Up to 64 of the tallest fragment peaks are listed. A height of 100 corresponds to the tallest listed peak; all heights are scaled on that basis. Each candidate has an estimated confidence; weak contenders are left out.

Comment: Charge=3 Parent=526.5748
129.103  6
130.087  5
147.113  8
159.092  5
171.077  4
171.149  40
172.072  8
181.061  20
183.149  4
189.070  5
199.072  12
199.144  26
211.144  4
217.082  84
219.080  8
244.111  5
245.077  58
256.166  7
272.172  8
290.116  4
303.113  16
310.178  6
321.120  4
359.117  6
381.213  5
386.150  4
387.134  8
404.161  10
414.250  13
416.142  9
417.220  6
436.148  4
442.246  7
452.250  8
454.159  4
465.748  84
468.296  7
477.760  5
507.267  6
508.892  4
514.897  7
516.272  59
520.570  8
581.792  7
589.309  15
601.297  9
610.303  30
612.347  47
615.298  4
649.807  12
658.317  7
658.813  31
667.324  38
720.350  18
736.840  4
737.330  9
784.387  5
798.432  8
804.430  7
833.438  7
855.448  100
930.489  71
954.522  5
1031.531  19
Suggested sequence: DENGMTPLMHAAYK - 0.99
Molecular formula: C67H104N18O22S2; Precursor error: +0.7 ppm; Share of listed intensity explained: 62%; From protein: Ankyrin repeat and MYND domain-containing protein 2 (ANKMY2, Q8IV38); Taxon: Homo sapiens; Measured neutral mass: 1576.703 Da; Order not fixed by the main ion series: D1-E2
Interpreted peaks: 465.748 y(8)^2+ | 217.082 a(2) | 930.489 y(8) | 516.272 y(9)^2+ | 245.077 b(2) | 667.324 y(12)^2+ | 658.813 y(12)-NH3^2+ | 610.303 y(11)^2+ | 1031.531 y(9) | 720.350 y(6) | 303.113 internal-NGM | 589.309 y(5) | 404.161 internal-NGMT | 416.142 b(4) | 601.297 y(11)-H2O^2+ | 172.072 internal-NG | 452.250 y(4) | 520.570 precursor-H2O^3+ | 147.113 y(1) | 833.438 y(7) | 658.317 y(12)-H2O^2+ | 581.792 y(10)^2+ | 310.178 y(2) | 129.103 y(1)-H2O | 359.117 b(3) | 417.220 y(7)^2+ | 507.267 y(9)-H2O^2+ | 130.087 y(1)-NH3 | 189.070 internal-GM | 381.213 y(3) | 290.116 internal-GMT | 211.144 internal-PL | 183.149 internal-PL-CO

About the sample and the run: Sample origin: Homo sapiens. Tandem mass spectra were obtained by HCD.